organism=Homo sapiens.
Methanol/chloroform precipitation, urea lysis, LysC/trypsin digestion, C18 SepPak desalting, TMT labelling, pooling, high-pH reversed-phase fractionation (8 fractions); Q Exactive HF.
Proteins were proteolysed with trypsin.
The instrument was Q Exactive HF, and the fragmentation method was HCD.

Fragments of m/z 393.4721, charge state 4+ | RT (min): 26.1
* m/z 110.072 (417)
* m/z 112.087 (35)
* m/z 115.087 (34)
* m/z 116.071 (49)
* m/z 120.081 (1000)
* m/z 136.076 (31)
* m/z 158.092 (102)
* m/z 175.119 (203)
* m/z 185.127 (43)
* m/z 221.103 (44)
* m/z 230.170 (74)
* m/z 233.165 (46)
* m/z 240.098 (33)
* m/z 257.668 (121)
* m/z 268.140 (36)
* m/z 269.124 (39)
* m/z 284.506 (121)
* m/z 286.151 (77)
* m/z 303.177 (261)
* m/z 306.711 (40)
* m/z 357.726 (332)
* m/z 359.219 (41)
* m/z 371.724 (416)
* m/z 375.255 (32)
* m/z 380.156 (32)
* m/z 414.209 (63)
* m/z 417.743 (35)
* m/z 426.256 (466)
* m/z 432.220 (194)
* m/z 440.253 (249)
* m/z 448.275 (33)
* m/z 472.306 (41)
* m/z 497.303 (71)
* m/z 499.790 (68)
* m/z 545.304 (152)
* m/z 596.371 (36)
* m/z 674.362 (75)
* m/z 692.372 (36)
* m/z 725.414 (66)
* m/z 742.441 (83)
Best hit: [TMT6plex]-QRVEHFLEQR (very strong)
Molecular formula: C66[13C]4H112N21[15N]O19 | Mass error: +0.9 ppm | Matched intensity: 70% | Backbone bonds with an ion: 7 of 9 | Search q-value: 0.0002 | From protein: Receptor expression-enhancing protein 6 (REEP6, Q96HR9) | Protein's organism: Homo sapiens | Precursor neutral mass: 1569.859 Da | Order taken from the database: Q1-R2, V3-E4
Fragment matches: 120.08 -> imm F | 110.07 -> imm H | 371.72 -> b4^2 | 303.18 -> y2 | 440.25 -> b5^2 | 175.12 -> y1 | 432.22 -> y3 | 545.30 -> y4 | 257.67 -> b2^2 | 158.09 -> y1-NH3 | 742.44 -> b4 | 286.15 -> y2-NH3 | 674.36 -> y5-H2O | 230.17 -> intact tag | 497.30 -> b2-NH3 | 725.41 -> b4-NH3 | 414.21 -> y3-H2O | 596.37 -> b3-NH3 | 692.37 -> y5 | 112.09 -> imm R-NH3